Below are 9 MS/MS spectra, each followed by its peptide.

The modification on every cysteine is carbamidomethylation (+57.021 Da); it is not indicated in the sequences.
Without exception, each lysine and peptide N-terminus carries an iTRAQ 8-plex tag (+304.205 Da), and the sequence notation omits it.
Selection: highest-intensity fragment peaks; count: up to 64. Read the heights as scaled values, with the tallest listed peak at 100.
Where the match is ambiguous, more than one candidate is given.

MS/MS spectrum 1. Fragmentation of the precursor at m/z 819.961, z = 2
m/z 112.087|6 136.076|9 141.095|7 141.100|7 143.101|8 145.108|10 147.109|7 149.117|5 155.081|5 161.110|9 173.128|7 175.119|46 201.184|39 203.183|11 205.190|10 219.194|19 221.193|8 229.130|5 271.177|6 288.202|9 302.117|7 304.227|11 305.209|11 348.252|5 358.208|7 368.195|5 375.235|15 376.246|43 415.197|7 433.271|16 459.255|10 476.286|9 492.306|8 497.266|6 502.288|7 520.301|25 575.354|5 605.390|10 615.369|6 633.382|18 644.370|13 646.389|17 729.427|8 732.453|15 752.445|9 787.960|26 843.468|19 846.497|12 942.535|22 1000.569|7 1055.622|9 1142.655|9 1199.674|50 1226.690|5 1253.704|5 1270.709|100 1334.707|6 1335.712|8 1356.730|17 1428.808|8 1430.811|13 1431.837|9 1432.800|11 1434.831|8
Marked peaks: {"112.087": "imm(R-17)", "175.119": "y1", "271.177": "y2-17", "288.202": "y2", "348.252": "a1", "358.208": "y3-17", "375.235": "y3", "376.246": "b1", "433.271": "b2", "459.255": "y4-17", "476.286": "y4", "492.306": "a3", "502.288": "b3-18", "520.301": "b3", "575.354": "y5", "605.390": "a4", "615.369": "b4-18", "633.382": "b4", "646.389": "y6", "729.427": "y7-64", "732.453": "b5", "787.960": "precursor-64^2", "843.468": "y8-64", "846.497": "b6", "942.535": "y9-64", "1000.569": "b8-64", "1055.622": "y10-64", "1142.655": "y11-64", "1199.674": "y12-64", "1334.707": "b11-17", "1335.712": "b11-17+i"}
Peptide candidates:
* AGSIVNM[Oxidation]AVTSLR: secure, 99%
Modified residues: oxidation on M7; Molecular formula: C62[13C]7H123N20[15N]O22S; Cleavages seen: 12 of 12; Species: Phaeodactylum tricornutum

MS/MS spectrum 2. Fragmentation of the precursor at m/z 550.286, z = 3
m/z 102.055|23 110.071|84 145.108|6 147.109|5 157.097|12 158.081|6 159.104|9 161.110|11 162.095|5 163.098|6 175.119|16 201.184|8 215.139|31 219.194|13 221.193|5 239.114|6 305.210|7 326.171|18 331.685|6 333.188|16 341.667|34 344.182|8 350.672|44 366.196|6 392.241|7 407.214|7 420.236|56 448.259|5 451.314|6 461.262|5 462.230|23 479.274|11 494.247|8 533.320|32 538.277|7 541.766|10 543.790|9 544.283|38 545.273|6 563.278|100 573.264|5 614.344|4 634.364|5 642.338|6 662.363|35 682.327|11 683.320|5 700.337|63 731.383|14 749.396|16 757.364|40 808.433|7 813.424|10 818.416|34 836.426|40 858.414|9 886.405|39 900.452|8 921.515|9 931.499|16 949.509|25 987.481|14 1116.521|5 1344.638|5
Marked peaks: {"102.055": "imm(E)", "110.071": "imm(H)", "175.119": "y1", "239.114": "int HT", "305.210": "cleaved tag", "333.188": "y3", "341.667": "y6-18^2", "350.672": "y6^2", "392.241": "a1", "407.214": "y7^2", "420.236": "b1", "462.230": "y4", "494.247": "y9^2", "533.320": "b2", "543.790": "b7^2", "544.283": "precursor-18^3", "545.273": "y5-18", "563.278": "y5", "634.364": "a3", "662.363": "b3", "682.327": "y6-18", "700.337": "y6", "731.383": "b4-18", "749.396": "b4", "808.433": "a5", "813.424": "y7", "818.416": "b5-18", "836.426": "b5", "900.452": "y8", "921.515": "a6", "931.499": "b6-18", "949.509": "b6", "987.481": "y9", "1116.521": "y10"}
Peptide candidates:
* DLESSLHTEASR: secure, 99%
Modified residues: only the fixed ones; Molecular formula: C61[13C]7H113N20[15N]O26; Cleavages seen: 10 of 11

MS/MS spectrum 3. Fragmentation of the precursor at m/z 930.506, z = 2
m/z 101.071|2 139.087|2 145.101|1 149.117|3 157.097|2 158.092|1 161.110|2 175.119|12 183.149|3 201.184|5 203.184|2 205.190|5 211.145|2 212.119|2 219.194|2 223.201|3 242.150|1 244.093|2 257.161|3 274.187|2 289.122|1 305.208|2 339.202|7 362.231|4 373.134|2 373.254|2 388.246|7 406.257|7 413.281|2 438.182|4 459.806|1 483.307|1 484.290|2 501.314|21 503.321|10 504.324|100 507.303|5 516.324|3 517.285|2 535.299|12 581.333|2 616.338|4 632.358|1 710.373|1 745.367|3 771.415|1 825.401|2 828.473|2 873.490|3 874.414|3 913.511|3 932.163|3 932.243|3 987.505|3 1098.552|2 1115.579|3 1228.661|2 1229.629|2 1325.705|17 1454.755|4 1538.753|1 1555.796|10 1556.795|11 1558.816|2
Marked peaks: {"101.071": "imm(Q)", "158.092": "y1-17", "175.119": "y1", "257.161": "y2-17", "274.187": "y2", "339.202": "int PIQ", "373.134": "int EDQ", "373.254": "y3", "406.257": "b1", "483.307": "y4-18", "484.290": "y4-17", "501.314": "y4", "507.303": "a2", "517.285": "b2-18", "535.299": "b2", "581.333": "int PIQLE", "616.338": "y5", "632.358": "b3", "710.373": "int PIQLEE", "873.490": "b5", "874.414": "y7", "987.505": "y8", "1098.552": "y9-17", "1115.579": "y9", "1228.661": "y10", "1325.705": "y11", "1454.755": "y12"}
Peptide candidates:
* TEPIQLEEDQVVR: secure, 99%
Modified residues: only the fixed ones; Molecular formula: C73[13C]7H134N21[15N]O28; Cleavages seen: 11 of 12; Species: Phaeodactylum tricornutum

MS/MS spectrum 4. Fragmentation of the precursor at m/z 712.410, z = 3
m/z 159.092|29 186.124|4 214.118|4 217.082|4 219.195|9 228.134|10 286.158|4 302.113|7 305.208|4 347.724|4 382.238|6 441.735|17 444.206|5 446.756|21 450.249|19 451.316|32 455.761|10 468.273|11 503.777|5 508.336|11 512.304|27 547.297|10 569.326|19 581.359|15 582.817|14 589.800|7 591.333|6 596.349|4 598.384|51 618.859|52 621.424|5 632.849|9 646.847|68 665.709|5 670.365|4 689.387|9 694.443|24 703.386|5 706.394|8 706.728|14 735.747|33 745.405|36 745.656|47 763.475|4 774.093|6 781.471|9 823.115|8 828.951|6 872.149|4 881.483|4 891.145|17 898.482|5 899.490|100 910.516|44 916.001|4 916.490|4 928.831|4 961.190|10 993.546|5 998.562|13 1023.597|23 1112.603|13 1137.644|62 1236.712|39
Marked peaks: {"159.092": "imm(W)", "186.124": "int NV-28", "214.118": "int NV", "217.082": "int SE", "228.134": "int LN", "302.113": "int WD", "441.735": "y4-17^2", "444.206": "int SELN", "450.249": "y4^2", "451.316": "y1", "468.273": "b1", "581.359": "b2", "598.384": "y2", "694.443": "b3", "706.394": "precursor-18^3", "706.728": "precursor-17^3", "781.471": "b4", "881.483": "y4-18", "899.490": "y4", "910.516": "b5", "998.562": "y5", "1023.597": "b6", "1112.603": "y6", "1137.644": "b7", "1236.712": "b8"}
Peptide candidates:
* YILSELNVWDFK: probable, 90%
Modified residues: only the fixed ones; Molecular formula: C88[13C]14H155N21[15N]2O26; Cleavages seen: 10 of 11; Species: Phaeodactylum tricornutum

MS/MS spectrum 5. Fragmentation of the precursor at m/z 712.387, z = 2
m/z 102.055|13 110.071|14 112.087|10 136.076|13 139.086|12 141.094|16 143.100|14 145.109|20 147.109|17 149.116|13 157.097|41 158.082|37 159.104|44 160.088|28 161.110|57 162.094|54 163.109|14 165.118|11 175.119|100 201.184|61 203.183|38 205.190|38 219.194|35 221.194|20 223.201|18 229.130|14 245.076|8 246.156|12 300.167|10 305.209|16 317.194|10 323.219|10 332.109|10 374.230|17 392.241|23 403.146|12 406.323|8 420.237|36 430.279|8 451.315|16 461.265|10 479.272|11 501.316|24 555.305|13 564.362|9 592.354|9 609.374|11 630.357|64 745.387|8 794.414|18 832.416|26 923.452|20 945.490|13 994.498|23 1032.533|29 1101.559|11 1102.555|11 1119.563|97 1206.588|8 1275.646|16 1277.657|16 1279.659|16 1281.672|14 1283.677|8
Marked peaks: {"102.055": "imm(E)", "112.087": "imm(R-17)", "175.119": "y1", "229.130": "y2-17", "246.156": "y2", "300.167": "y3-17", "317.194": "y3", "332.109": "int SDE", "392.241": "b1", "403.146": "int SDEA", "430.279": "y4", "461.265": "b2-18", "479.272": "b2", "501.316": "y5", "564.362": "a3", "592.354": "b3", "630.357": "y6", "745.387": "y7", "794.414": "b5", "832.416": "y8", "923.452": "b6", "945.490": "y9", "994.498": "b7", "1032.533": "y10"}
Peptide candidates:
* SSLSDEALAAR: secure, 99%
Modified residues: only the fixed ones; Molecular formula: C52[13C]7H102N17[15N]O22; Cleavages seen: 10 of 10; Species: Phaeodactylum tricornutum

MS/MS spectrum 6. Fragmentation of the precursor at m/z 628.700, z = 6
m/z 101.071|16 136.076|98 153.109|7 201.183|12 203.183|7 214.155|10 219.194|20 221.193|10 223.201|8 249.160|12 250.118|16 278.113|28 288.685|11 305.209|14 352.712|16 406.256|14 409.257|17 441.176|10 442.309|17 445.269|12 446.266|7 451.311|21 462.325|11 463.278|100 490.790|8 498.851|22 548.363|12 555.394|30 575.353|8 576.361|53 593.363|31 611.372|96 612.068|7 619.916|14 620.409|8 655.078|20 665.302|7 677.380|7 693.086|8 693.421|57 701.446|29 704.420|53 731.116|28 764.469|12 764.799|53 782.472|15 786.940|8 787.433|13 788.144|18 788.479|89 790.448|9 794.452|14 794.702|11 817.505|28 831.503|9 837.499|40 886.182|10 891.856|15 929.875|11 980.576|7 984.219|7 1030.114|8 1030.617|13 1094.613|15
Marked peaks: {"101.071": "imm(Q)", "136.076": "imm(Y)", "250.118": "int YN-28", "278.113": "int YN", "305.209": "cleaved tag", "406.256": "b1", "441.176": "int YNY", "442.309": "y2^2", "445.269": "b2-18", "451.311": "y1", "463.278": "b2", "498.851": "y3^2", "548.363": "a3", "555.394": "y4^2", "576.361": "b3", "612.068": "y7^3", "619.916": "y5^2", "655.078": "y8^3", "693.421": "y9^3", "701.446": "y6^2", "704.420": "b4", "731.116": "y10^3", "764.799": "y11^3", "788.479": "y12^3", "817.505": "b5", "837.499": "y13^3", "891.856": "y14^3", "929.875": "y15^3", "980.576": "b6", "984.219": "y16^3", "1030.617": "y9-18^2", "1094.613": "b7"}
Peptide candidates:
* TGIQIYNYFATLDEKYEILKK: secure, 99%
Modified residues: only the fixed ones; Molecular formula: C148[13C]28H280N38[15N]4O47; Cleavages seen: 20 of 20; Species: Phaeodactylum tricornutum

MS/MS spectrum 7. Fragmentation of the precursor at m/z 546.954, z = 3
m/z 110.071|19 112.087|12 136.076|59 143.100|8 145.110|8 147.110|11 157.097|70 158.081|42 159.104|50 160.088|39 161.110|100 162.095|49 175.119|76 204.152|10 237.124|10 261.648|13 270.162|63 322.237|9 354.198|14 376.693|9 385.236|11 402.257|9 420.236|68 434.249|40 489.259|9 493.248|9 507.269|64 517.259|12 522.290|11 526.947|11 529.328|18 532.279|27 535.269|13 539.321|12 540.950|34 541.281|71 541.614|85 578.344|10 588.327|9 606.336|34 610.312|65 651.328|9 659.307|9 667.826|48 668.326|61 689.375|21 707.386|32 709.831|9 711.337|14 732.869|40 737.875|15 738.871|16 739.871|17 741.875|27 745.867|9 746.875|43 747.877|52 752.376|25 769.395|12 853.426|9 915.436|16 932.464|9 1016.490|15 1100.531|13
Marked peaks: {"110.071": "imm(H)", "112.087": "imm(R-17)", "136.076": "imm(Y)", "175.119": "y1", "261.648": "y4-17^2", "270.162": "y4^2", "376.693": "y6-17^2", "385.236": "y3-17", "402.257": "y3", "420.236": "b1", "489.259": "b2-18", "507.269": "b2", "517.259": "y8^2", "522.290": "y4-17", "539.321": "y4", "540.950": "precursor-18^3", "541.281": "precursor-17^3", "541.614": "precursor-17^3+i", "578.344": "a3", "588.327": "b3-18", "606.336": "b3", "610.312": "y10^2", "651.328": "y5-17", "689.375": "b4-18", "707.386": "b4", "732.869": "b10^2", "752.376": "y6-17", "769.395": "y6", "915.436": "y7-17", "932.464": "y7", "1016.490": "y8-17", "1100.531": "b7"}
Peptide candidates:
* DSVTYTEHARR: secure, 99%
Modified residues: only the fixed ones; Molecular formula: C62[13C]7H111N22[15N]O23; Cleavages seen: 8 of 10; Species: Phaeodactylum tricornutum

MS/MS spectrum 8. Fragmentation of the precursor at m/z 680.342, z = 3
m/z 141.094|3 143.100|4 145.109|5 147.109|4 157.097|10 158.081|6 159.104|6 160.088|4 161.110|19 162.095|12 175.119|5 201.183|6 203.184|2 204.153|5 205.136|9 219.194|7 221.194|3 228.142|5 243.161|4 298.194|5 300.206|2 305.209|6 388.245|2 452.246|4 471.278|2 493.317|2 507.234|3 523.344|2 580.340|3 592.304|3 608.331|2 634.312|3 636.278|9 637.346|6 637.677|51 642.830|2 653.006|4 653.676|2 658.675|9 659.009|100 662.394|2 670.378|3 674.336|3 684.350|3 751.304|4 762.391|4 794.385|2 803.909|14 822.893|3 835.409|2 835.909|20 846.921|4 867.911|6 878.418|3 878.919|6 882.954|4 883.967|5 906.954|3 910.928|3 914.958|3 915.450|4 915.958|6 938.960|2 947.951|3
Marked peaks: {"175.119": "y1", "452.246": "b1", "507.234": "y4", "580.340": "a3", "592.304": "y7^2", "608.331": "b3", "634.312": "y8-17^2", "636.278": "y5", "642.830": "y8^2", "659.009": "precursor-64^3", "674.336": "precursor-18^3", "751.304": "y6", "762.391": "y11-64^2", "794.385": "y11^2", "846.921": "b9^2"}
Peptide candidates:
* M[Oxidation]GVM[Oxidation]TKDECTAR: probable, 90%
Modified residues: oxidation on M1 and oxidation on M4; Molecular formula: C68[13C]14H143N23[15N]2O28S3; Cleavages seen: 9 of 11; Species: Phaeodactylum tricornutum

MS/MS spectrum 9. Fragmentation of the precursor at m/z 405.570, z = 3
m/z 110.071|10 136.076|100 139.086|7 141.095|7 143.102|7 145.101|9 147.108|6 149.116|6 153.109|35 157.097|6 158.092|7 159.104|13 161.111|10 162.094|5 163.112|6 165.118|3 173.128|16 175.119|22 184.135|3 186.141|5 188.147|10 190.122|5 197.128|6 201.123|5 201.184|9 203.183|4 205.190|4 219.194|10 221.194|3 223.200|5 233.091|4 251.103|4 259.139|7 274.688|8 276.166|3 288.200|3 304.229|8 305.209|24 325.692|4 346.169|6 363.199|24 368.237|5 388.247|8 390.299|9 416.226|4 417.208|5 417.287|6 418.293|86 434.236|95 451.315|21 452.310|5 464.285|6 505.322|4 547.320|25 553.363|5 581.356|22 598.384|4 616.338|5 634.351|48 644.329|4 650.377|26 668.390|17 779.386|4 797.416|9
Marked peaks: {"136.076": "imm(Y)", "158.092": "y1-17", "173.128": "int SI-28", "175.119": "y1", "201.123": "int SI", "233.091": "int YS-18", "251.103": "int YS", "259.139": "y2-17", "276.166": "y2", "346.169": "y3-17", "363.199": "y3", "390.299": "a1", "416.226": "y4-18", "417.208": "y4-17", "418.293": "b1", "434.236": "y4", "547.320": "y5", "553.363": "a2", "581.356": "b2", "616.338": "y6-18", "634.351": "y6", "650.377": "b3-18", "668.390": "b3", "797.416": "y7"}
Peptide candidates:
* LYSIASTR: secure, 99%
Modified residues: only the fixed ones; Molecular formula: C47[13C]7H91N14[15N]O16; Cleavages seen: 7 of 7

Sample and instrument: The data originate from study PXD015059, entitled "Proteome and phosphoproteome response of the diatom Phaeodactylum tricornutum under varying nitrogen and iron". The specimen is from Phaeodactylum tricornutum. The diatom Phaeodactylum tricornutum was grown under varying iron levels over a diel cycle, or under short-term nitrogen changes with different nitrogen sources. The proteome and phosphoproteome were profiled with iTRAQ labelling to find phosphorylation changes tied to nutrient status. Cleaved with trypsin. MS instrument: LTQ Orbitrap Velos.